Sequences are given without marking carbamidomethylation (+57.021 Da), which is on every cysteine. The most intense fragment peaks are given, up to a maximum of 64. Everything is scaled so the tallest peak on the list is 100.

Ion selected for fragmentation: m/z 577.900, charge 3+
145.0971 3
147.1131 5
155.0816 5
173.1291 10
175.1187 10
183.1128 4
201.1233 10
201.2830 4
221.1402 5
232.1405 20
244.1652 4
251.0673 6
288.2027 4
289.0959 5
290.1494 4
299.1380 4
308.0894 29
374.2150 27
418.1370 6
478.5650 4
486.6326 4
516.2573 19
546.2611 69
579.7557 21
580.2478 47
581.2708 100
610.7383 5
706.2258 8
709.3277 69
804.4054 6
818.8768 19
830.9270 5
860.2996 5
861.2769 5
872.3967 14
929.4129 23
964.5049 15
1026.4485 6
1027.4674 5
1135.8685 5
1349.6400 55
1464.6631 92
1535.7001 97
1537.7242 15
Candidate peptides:
1. CEQCQPGYYGDAQR (confidence 99%)
Chemical formula: C70H102N22O26S2; Monoisotopic mass: 1730.6777 Da; Backbone bonds with an ion: 8 of 13; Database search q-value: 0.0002; Organism: Homo sapiens; Order taken from the database: C1-Q3, C4-Q5, G10-D11, A12-Q13
Fragment matches: 175.1187 = y1+, 374.2150 = y3+, 418.1370 = b3+, 546.2611 = y5+, 706.2258 = b5+, 709.3277 = y6+, 860.2996 = b7+, 872.3967 = y7+, 929.4129 = y8+, 1026.4485 = y9+

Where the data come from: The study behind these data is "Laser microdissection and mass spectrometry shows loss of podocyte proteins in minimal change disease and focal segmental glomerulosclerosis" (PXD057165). Sample origin: Homo sapiens. Recorded for this sample: material: kidney glomeruli (laser-microdissected, FFPE biopsy); clinical group: primary focal segmental glomerulosclerosis. Proteins were subjected to digestion with trypsin. Data were collected on Q Exactive.